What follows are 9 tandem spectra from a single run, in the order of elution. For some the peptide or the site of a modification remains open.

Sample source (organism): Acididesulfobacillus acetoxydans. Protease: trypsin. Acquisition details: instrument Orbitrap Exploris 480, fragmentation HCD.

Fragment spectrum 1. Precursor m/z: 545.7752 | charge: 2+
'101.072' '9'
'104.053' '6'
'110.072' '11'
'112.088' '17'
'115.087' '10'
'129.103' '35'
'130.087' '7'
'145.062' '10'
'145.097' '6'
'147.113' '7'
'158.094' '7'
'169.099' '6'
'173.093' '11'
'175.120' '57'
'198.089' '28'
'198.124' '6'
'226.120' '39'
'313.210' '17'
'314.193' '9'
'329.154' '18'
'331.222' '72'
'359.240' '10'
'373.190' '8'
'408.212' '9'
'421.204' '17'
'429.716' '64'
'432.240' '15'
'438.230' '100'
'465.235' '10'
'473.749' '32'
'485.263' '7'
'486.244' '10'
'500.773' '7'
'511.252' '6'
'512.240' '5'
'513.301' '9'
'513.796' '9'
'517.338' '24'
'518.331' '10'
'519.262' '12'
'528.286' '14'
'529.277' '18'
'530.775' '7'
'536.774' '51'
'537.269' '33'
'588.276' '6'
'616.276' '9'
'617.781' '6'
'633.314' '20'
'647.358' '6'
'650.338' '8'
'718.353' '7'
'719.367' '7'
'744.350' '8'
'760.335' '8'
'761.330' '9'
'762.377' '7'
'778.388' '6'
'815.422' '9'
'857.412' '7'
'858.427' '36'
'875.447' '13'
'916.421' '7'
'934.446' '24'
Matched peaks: 101.072 -> Imm-Q | 112.088 -> Imm-R-NH3 | 145.062 -> b2 | 158.094 -> y1-NH3 | 169.099 -> int AP | 175.120 -> y1 | 198.089 -> b3-H2O | 198.124 -> int PQ-CO | 226.120 -> int PQ | 313.210 -> y2-H2O | 314.193 -> y2-NH3 | 331.222 -> y2 | 373.190 -> int PQF | 429.716 -> y7-NH3++ | 438.230 -> y7++ | 465.235 -> y8-NH3++ | 473.749 -> y8++ | 485.263 -> y4-H2O | 486.244 -> y4-NH3 | 536.774 -> parent-H2O++ | 537.269 -> parent-NH3++ | 588.276 -> b6 | 633.314 -> y5-NH3 | 650.338 -> y5 | 760.335 -> b8 | 778.388 -> y6 | 858.427 -> y7-NH3 | 875.447 -> y7 | 916.421 -> b9
Rank 1: GSAPQFGDRR
Assignment confidence: secure, 99%
Bonds covered: 7 of 9
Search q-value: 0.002
From protein: Delta-aminolevulinic acid dehydratase (DEACI_2420, A0A8S0WGB8)
Species: Acididesulfobacillus acetoxydans
Measured neutral mass: 1089.536 Da

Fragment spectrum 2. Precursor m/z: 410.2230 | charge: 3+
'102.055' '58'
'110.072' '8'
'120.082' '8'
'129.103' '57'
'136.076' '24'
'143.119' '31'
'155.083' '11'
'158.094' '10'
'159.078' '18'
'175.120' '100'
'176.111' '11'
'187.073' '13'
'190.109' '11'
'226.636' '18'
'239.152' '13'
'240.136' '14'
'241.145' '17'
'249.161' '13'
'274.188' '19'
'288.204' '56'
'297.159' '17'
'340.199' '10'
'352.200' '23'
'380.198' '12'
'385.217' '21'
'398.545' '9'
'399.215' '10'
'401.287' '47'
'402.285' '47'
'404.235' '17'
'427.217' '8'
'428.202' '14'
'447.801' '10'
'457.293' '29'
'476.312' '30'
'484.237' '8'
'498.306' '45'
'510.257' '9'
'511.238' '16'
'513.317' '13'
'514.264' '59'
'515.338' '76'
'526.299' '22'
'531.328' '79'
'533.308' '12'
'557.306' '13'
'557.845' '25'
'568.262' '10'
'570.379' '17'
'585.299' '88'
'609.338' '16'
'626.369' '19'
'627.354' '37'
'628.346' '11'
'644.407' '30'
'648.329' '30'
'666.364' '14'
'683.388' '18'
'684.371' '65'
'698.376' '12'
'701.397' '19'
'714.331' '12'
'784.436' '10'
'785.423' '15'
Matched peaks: 102.055 -> Imm-E | 120.082 -> b2-H2O++ | 158.094 -> y1-NH3 | 175.120 -> y1 | 239.152 -> b2-H2O | 240.136 -> b2-NH3 | 288.204 -> y2 | 297.159 -> b3-NH3 | 401.287 -> y3 | 427.217 -> b4-H2O | 428.202 -> b4-NH3 | 498.306 -> y4-NH3 | 510.257 -> b5-H2O | 511.238 -> b5-NH3 | 515.338 -> y4 | 568.262 -> b6-NH3 | 626.369 -> y5-H2O | 627.354 -> y5-NH3 | 683.388 -> y6-H2O | 684.371 -> y6-NH3 | 701.397 -> y6 | 714.331 -> b7 | 784.436 -> y7
Rank 1: QKGMT[-18.0106]GENLLR
Assignment confidence: probable, 85%
Also possible: none of these (outside chance, 15%)
Bonds covered: 6 of 10
From protein: Small ribosomal subunit protein uS4 (rpsD, A0A8S0XVB0)
Species: Acididesulfobacillus acetoxydans
Measured neutral mass: 1227.647 Da

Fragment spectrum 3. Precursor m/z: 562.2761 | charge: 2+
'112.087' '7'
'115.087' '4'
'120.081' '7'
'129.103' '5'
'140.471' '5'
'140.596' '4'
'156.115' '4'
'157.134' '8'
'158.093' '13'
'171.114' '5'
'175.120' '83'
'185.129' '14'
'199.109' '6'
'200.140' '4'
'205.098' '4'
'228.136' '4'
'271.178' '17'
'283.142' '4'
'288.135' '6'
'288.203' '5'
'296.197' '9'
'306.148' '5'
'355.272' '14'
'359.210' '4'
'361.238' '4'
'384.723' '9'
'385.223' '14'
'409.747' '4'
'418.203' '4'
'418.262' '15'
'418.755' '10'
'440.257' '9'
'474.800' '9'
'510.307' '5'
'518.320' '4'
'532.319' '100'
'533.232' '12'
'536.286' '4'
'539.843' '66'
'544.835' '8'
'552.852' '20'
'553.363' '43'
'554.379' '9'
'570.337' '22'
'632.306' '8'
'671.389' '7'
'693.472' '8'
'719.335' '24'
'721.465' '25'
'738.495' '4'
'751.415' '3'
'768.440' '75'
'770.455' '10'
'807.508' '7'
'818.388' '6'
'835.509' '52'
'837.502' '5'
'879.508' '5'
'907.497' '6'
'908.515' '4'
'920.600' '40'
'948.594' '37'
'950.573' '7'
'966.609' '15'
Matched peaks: 112.087 -> Imm-R-NH3 | 120.081 -> Imm-F | 158.093 -> y1-NH3 | 175.120 -> y1 | 205.098 -> b2 | 288.135 -> b3-H2O | 306.148 -> b3 | 418.203 -> y4 | 533.232 -> y5 | 632.306 -> y6 | 719.335 -> y7 | 818.388 -> y8
Rank 1: FGTVSVN[+0.9840]GEGR
Assignment confidence: secure, 98%
Bonds covered: 7 of 10
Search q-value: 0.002
From protein: Glucose-1-phosphate adenylyltransferase (glgC, A0A8S0VY97)
Species: Acididesulfobacillus acetoxydans
Measured neutral mass: 1122.538 Da

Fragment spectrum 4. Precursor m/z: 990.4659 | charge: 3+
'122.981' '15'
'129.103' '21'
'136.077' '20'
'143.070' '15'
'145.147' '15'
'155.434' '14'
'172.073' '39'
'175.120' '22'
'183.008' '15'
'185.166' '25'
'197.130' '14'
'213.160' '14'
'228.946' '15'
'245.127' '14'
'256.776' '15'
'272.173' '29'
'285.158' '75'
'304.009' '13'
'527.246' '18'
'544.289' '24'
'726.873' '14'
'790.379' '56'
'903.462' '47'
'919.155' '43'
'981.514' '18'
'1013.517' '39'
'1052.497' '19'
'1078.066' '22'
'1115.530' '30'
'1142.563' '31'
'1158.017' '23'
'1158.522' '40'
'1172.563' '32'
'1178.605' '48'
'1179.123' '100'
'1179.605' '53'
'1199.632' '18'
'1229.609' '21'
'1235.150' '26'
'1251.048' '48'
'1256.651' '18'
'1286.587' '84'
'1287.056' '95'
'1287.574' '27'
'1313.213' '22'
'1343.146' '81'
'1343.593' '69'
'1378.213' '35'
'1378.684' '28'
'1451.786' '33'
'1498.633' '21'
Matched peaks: 136.077 -> Imm-Y | 172.073 -> b2 | 175.120 -> y1 | 272.173 -> y2 | 285.158 -> b3 | 790.379 -> y6 | 903.462 -> y7 | 1115.530 -> y9 | 1158.017 -> y20++ | 1158.522 -> y20++ iso1 | 1172.563 -> y10 | 1251.048 -> y21++ | 1286.587 -> y22++
Rank 1: NGIIAWENQATDYPTTGPDLPEYEPR plus a sodium ion in place of a proton (+21.982 Da), site not determined
Assignment confidence: uncertain, 40%
Also possible: none of these (uncertain, 60%)
Measured neutral mass: 2968.376 Da

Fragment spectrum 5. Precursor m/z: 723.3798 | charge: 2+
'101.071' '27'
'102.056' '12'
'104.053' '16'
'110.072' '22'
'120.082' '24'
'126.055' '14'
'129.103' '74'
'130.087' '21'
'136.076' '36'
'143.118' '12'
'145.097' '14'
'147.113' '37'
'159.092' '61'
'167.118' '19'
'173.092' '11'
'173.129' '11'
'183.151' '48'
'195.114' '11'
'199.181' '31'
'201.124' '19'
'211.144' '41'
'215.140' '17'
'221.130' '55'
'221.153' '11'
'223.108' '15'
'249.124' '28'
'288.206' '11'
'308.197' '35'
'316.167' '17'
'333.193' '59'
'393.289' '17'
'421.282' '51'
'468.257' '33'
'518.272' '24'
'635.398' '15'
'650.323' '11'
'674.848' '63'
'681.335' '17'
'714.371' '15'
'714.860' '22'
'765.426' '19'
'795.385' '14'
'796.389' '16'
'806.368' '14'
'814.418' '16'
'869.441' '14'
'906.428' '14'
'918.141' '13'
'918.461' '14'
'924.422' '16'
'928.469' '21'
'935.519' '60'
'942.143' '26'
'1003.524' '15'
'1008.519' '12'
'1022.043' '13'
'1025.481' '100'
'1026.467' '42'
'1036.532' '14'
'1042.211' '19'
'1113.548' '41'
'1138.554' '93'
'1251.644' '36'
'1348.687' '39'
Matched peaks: 101.071 -> Imm-Q | 102.056 -> Imm-E | 129.103 -> y1-H2O | 130.087 -> y1-NH3 | 136.076 -> Imm-Y | 147.113 -> y1 | 159.092 -> Imm-W | 167.118 -> a2 | 183.151 -> int PI-CO | 195.114 -> b2 | 211.144 -> int PI | 215.140 -> int IT | 308.197 -> b3 | 316.167 -> y2-NH3 | 333.193 -> y2 | 393.289 -> a4 | 421.282 -> b4 | 518.272 -> y4 | 674.848 -> y11++ | 681.335 -> y5 | 714.371 -> parent-H2O++ | 714.860 -> parent-NH3++ | 765.426 -> b7 | 795.385 -> y6 | 924.422 -> y7 | 928.469 -> b8 | 1025.481 -> y8 | 1113.548 -> b10 | 1138.554 -> y9 | 1251.644 -> y10 | 1348.687 -> y11
Rank 1: PPIITENYGQWK
Assignment confidence: secure, 99%
Bonds covered: 10 of 11
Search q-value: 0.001
From protein: Sulfite reductase (NADPH) (DEACI_0669, A0A8S0X3E4)
Species: Acididesulfobacillus acetoxydans
Measured neutral mass: 1444.745 Da

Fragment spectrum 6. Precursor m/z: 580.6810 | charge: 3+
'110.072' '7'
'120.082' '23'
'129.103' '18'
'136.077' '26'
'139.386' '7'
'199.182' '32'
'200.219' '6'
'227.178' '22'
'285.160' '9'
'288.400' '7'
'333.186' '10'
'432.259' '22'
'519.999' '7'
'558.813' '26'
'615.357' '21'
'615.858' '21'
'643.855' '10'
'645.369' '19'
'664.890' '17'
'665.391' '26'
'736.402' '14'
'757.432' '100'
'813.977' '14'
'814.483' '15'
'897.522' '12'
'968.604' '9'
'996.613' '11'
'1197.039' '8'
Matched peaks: 110.072 -> Imm-H | 136.077 -> Imm-Y | 199.182 -> a2 | 227.178 -> b2 | 645.369 -> y11++ | 757.432 -> y13++ | 813.977 -> y14++ | 814.483 -> y14++ iso1 | 968.604 -> b8
Rank 1: LLE[-18.0106]ILKYLHSGSKTR
Assignment confidence: outside chance, 20%
Also possible: LLEILKYLHSGSKT[-18.0106]R (outside chance, 5%); none of these (favoured, 75%)
The fragments leave the site open.
Measured neutral mass: 1739.021 Da

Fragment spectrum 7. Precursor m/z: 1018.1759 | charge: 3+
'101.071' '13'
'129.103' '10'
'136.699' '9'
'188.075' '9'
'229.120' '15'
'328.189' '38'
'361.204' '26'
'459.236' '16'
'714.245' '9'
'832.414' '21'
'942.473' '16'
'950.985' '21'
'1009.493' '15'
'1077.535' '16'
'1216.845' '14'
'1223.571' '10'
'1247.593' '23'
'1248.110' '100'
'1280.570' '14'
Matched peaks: 101.071 -> Imm-Q | 229.120 -> b2 | 328.189 -> b3 | 361.204 -> y2 | 459.236 -> b4 | 942.473 -> y16-NH3++ | 950.985 -> y16++ | 1247.593 -> y21++
Rank 1: DIVMVPLMHDSPDELAQPFGQVRDWR as its M+1 isotope
Assignment confidence: outside chance, 35%
Also possible: DIVMVPLMHDSPDELAQPFGQ[+0.9840]VRDWR (outside chance, 10%); DIVMVPLMHDSPDELAQ[+0.9840]PFGQVRDWR (outside chance, 10%); none of these (uncertain, 45%)
Deamidation and a 13C precursor both add about 1 Da.
Measured neutral mass: 3051.506 Da (M+1 peak)

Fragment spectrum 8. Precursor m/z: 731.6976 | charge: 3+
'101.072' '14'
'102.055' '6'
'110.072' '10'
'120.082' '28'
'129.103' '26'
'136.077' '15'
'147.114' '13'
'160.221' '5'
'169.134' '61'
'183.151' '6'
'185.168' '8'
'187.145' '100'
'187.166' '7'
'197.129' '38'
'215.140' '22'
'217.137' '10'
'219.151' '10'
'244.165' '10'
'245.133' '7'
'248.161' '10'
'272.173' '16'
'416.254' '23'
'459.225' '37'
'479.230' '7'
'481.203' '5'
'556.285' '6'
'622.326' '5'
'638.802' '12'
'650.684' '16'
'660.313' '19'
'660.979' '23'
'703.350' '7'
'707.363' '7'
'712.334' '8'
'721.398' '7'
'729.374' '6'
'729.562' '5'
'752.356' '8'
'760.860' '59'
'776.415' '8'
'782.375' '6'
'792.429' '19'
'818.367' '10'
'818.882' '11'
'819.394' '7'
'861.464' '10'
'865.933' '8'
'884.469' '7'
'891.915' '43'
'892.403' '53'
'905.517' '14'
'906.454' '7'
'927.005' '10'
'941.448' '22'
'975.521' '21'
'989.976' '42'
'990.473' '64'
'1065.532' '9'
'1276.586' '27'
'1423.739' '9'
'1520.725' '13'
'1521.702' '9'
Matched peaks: 120.082 -> Imm-F | 129.103 -> y1-H2O | 136.077 -> Imm-Y | 147.114 -> y1 | 187.145 -> a2 | 197.129 -> b2-H2O | 215.140 -> b2 | 217.137 -> int PF-CO | 245.133 -> int PF | 248.161 -> y2 | 416.254 -> y4 | 459.225 -> int PVFD | 556.285 -> int PVFDP | 638.802 -> y12++ | 660.313 -> y18+++ | 703.350 -> int PVFDPF | 712.334 -> y13++ | 721.398 -> y7 | 752.356 -> y14-NH3++ | 760.860 -> y14++ | 818.367 -> y15++ | 884.469 -> y8 | 891.915 -> y16++ | 941.448 -> y17++ | 989.976 -> y18++ | 990.473 -> y18++ iso1 | 1276.586 -> y12 | 1520.725 -> y14
Rank 1: TIPVFDPFPDTGYGFTPATK with a sodium ion in place of a proton (+21.982 Da); the site is not settled
Assignment confidence: probable, 90%
From protein: Cytochrome-c oxidase (DEACI_0711, A0A8S0WEF1)
Species: Acididesulfobacillus acetoxydans
Measured neutral mass: 2192.071 Da

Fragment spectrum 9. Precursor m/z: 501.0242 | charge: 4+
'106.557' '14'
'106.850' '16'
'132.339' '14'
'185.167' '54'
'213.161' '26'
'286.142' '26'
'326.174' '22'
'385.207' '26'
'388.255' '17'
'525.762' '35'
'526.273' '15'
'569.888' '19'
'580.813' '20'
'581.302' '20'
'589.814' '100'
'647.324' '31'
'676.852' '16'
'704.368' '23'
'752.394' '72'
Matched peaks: 185.167 -> a2 | 213.161 -> b2 | 286.142 -> int IGD | 326.174 -> int DIP | 385.207 -> b4 | 388.255 -> y4 | 580.813 -> y11-H2O++ | 581.302 -> y11-NH3++ | 589.814 -> y11++ | 647.324 -> y12++ | 752.394 -> y14++
Rank 1: VIGDIPLDPLVVTQDLAGK + a calcium ion in place of two protons (+37.947 Da) (site open)
Assignment confidence: uncertain, 40%
Also possible: none of these (uncertain, 60%)
Measured neutral mass: 2000.068 Da